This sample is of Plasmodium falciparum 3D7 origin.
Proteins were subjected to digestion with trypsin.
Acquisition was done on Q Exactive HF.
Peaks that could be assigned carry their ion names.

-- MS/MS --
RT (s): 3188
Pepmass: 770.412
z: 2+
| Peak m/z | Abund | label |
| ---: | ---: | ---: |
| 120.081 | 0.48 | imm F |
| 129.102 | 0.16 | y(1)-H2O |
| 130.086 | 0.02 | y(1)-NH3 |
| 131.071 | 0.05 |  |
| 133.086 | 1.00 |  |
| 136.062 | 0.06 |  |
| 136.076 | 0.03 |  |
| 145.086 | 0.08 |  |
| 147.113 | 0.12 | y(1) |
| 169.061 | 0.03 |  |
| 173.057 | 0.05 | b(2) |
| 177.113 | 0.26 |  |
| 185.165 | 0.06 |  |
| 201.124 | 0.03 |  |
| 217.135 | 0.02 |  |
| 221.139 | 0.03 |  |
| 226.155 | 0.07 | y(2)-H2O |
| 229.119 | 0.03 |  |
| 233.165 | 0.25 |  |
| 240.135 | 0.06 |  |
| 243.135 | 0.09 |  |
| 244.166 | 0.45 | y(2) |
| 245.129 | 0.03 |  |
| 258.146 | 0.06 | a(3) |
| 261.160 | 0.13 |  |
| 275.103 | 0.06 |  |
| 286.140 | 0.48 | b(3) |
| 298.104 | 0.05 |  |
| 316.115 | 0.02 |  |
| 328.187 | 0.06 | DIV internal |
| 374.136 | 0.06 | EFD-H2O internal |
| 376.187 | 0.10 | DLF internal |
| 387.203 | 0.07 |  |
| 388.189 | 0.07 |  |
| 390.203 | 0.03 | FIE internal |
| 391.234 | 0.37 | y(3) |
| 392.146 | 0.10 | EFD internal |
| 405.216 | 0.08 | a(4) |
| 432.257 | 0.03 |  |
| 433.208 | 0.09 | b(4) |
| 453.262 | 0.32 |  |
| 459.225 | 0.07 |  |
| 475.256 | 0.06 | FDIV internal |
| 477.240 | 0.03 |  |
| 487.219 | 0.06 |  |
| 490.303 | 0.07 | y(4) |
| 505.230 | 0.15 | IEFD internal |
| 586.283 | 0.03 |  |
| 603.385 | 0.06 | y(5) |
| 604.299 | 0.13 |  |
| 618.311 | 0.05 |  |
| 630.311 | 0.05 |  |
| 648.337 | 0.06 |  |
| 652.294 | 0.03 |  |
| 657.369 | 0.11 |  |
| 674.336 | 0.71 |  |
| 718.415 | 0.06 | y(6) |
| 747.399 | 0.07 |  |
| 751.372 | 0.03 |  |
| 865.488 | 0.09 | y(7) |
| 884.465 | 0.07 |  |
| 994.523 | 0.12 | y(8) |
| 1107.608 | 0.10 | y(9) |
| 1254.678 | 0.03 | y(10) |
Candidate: GDLFIEFDIVFPK, near certain, 99%
Modified residues: none
Formula: C76H110N14O20
Calculated monoisotopic mass: 1538.8021 Da
Explained intensity: 45%
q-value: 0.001
Observed mass: 1538.809 Da